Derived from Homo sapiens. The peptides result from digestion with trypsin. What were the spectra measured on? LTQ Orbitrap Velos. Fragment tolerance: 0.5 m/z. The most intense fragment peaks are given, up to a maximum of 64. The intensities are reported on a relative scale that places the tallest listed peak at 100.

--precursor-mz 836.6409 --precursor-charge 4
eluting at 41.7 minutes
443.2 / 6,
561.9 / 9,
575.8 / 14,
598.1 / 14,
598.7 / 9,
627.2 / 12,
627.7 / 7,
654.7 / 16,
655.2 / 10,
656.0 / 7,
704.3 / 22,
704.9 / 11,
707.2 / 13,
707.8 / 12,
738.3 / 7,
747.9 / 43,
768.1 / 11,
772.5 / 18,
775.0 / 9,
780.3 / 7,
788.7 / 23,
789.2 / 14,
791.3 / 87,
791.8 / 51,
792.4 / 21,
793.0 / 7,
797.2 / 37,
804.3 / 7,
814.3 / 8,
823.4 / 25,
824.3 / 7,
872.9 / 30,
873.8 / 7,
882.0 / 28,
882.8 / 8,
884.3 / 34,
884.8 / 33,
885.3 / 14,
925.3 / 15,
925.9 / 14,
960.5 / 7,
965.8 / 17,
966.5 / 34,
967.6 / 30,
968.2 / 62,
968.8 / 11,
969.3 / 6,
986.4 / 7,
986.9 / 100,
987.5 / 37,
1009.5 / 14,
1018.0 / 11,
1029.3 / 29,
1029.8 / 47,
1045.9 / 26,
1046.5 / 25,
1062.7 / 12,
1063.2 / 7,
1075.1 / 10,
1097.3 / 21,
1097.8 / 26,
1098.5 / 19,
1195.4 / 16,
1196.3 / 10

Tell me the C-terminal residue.
K, that is, lysine.

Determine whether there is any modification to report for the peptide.
Modifications to report: none.

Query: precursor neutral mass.
It comes to 3342.534 Da, via (m/z − 1.00728) × 4.

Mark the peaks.
986.9 y28+++; 1029.8 y29+++; 747.9 y14++; 966.5 y18++; 884.3 y17++; 872.9 b17-H2O++; 882.0 b17++; 1045.9 y20++; 1097.8 y21++; 823.4 b16-H2O++; 1195.4 y11; 925.3 b18++; 575.8 b11++; 1009.5 b20-H2O++ or a10; 627.2 b12++; 1062.7 y30+++; 1196.3 y11 isotope; 1075.1 b21++; 738.3 y6; 443.2 b5

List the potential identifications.
SAVQGPPERDLCGCYSVSSVLPGCAEPWNHGK
Reliability: very high, 99%
Alternative assignments: none close